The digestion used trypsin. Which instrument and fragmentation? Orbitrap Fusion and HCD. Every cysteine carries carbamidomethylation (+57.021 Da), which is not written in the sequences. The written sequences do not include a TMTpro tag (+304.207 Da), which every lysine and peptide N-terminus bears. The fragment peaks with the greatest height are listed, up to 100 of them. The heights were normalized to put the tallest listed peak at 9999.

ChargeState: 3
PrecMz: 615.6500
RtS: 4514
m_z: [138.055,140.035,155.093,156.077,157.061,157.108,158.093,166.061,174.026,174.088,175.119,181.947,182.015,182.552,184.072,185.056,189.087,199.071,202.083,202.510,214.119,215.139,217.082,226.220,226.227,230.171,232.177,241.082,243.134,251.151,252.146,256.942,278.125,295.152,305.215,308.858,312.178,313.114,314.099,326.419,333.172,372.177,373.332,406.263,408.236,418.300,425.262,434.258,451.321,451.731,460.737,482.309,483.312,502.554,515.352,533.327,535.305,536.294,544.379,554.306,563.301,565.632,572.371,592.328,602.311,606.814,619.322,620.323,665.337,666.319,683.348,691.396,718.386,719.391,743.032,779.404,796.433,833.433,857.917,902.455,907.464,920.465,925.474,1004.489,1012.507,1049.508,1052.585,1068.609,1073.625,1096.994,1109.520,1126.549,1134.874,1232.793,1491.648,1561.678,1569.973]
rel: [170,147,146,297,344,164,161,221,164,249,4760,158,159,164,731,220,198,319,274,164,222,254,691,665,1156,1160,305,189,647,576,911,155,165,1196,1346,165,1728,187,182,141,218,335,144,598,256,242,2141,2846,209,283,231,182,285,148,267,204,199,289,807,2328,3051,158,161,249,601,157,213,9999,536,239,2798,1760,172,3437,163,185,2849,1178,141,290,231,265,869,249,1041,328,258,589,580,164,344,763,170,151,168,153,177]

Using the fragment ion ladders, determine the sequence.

From precursor m/z 615.6500 and charge 3+, the neutral mass comes to 1843.928 Da.

y ions, from the C-terminus, starting at water plus a proton (19.018):
y1 175.119: +156.101 = R
y2 312.178: +137.059 = H
y3 425.262: +113.084 = L/I
y4 554.306: +129.044 = E
y5 683.348: +129.042 = E
y6 796.433: +113.085 = L/I
y7 925.474: +129.041 = E
y8 1012.507: +87.033 = S
y9 1126.549: +114.042 = N
Delta (MH+ - last y): 718.39 = a gap that this step does not resolve

b series, reading in from the N-terminus, initial value a proton (1.007):
b1 434.258: +433.251 = E with the terminal +304.21
b2 563.301: +129.043 = E
b3 620.323: +57.022 = G
b4 719.391: +99.068 = V
b5 833.433: +114.042 = N
b6 920.465: +87.032 = S
b7 1049.508: +129.043 = E

The matching sequence is EEGVNSELEELHR, which has a calculated mass of 1843.924 Da. Telling L from I takes more than these masses.

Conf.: 99%
Assignments: 157.108: y1-H2O | 158.093: y1-NH3 | 174.088: int NS-CO | 175.119: y1 | 184.072: int NS-H2O | 189.087: int SE-CO | 199.071: int SE-H2O | 202.083: int NS | 214.119: int VN | 215.139: int EL-CO | 217.082: int SE | 243.134: int EL | 251.151: int LH | 295.152: y2-NH3 | 305.215: tag ion | 312.178: y2 | 333.172: y5-H2O²⁺ | 372.177: int ELE | 406.263: a1 | 408.236: y3-NH3 | 425.262: y3 | 434.258: b1 | 535.305: a2 | 536.294: y4-H2O | 554.306: y4 | 563.301: b2 | 592.328: a3 | 602.311: b3-H2O | 620.323: b3 | 665.337: y5-H2O | 666.319: y5-NH3 | 683.348: y5 | 691.396: a4 | 719.391: b4 | 779.404: y6-NH3 | 796.433: y6 | 833.433: b5 | 902.455: b6-H2O | 907.464: y7-H2O | 920.465: b6 | 925.474: y7 | 1012.507: y8 | 1049.508: b7 | 1109.520: y9-NH3 | 1126.549: y9